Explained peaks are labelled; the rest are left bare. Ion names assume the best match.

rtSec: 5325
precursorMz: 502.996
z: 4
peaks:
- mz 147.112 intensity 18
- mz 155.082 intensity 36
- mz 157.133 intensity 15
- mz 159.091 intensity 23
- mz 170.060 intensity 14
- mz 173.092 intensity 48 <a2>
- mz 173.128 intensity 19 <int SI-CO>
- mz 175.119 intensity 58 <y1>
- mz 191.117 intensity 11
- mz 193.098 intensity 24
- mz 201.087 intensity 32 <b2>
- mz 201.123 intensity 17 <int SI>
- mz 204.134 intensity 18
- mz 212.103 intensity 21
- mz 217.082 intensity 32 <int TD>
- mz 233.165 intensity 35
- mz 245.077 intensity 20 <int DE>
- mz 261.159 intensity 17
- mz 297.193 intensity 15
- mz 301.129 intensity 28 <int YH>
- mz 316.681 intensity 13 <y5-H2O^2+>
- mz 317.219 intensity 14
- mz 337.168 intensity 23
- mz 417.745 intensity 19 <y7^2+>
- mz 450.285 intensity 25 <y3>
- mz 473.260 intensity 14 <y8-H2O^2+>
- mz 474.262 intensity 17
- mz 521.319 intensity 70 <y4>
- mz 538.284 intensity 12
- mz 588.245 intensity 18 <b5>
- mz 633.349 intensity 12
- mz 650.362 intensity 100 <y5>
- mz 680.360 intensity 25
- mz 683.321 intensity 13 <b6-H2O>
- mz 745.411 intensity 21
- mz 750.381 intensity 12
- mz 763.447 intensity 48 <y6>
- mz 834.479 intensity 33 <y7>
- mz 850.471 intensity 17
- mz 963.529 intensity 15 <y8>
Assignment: AEYHSITDEEALEAFKR (high, 99%)
PTMs: none | Chemical formula: C88H133N23O31 | Explained intensity: 61% | Backbone bonds with an ion: 9 of 16 | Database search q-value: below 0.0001 | Measured neutral mass: 2007.955 Da | Stretches of unproven order: A1-E2, Y3-S5, I6-E9, F15-K16
Probable second peptide in the scan: GPGLFTDIGK, charge 2, m/z 502.77; its peaks: 147.112 (y1); 155.082 (b2); 204.134 (y2); 212.103 (b3); 317.219 (y3); 680.360 (y6); 850.471 (y8)

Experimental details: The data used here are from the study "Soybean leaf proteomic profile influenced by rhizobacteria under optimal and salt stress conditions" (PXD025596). The origin of the sample is Glycine max. Sample conditions: material: leaf; setting: growth chamber, vermiculite; time: 28 days after planting. Peptides were produced with trypsin as the protease. What were the spectra measured on? Q Exactive HF.